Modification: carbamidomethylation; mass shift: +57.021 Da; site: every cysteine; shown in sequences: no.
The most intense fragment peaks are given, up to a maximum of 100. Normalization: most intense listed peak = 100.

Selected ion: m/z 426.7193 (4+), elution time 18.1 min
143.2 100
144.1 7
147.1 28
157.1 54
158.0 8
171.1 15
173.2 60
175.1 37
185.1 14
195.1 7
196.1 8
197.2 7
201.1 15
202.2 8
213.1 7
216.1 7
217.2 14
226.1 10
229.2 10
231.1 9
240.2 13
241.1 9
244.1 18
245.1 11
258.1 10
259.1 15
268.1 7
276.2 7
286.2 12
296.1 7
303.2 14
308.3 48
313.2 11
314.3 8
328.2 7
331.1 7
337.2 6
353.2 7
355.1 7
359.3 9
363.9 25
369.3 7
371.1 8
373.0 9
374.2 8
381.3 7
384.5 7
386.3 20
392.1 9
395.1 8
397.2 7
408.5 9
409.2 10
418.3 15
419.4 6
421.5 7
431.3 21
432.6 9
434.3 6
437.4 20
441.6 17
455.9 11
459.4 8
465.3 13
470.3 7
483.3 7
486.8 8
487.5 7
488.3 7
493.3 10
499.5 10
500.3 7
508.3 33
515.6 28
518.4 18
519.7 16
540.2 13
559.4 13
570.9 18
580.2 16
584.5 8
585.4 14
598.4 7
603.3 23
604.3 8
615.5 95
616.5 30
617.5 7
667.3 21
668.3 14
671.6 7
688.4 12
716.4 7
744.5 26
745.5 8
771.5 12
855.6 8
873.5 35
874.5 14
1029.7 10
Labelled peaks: [(175.1, "y1 +R"), (303.2, "y2 +K"), (431.3, "y3 +K"), (216.1, "y3++"), (518.4, "y4 +S"), (615.5, "y5 +P"), (308.3, "y5++"), (744.5, "y6 +E"), (373.0, "y6++"), (873.5, "y7 +E"), (437.4, "y7++"), (486.8, "y8++ +V"), (1029.7, "y9 +G"), (515.6, "y9++"), (580.2, "y10++ +E"), (171.1, "b2 +GI"), (258.1, "b3 +S"), (173.2, "b4++ +S"), (157.1, "y1-H2O"), (598.4, "y5-NH3"), (240.2, "b3-H2O"), (143.2, "a2"), (616.5, "y5 13C"), (745.5, "y6 13C"), (874.5, "y7 13C")]
Suggested sequence: GISSSNEGVEEPSKKR (secure)
Modified residues: none; Molecular formula: C69H118N22O28; Calculated mass: 1702.8486 Da; Error: -0.3 ppm; Intensity explained: 47%; Taxon: Mus musculus; Measured neutral mass: 1702.848 Da

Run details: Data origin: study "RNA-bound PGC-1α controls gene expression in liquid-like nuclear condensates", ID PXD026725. Taxon: Mus musculus. The protein sample was treated with trypsin for digestion. MS2 resolution: low (0.5 m/z tolerance).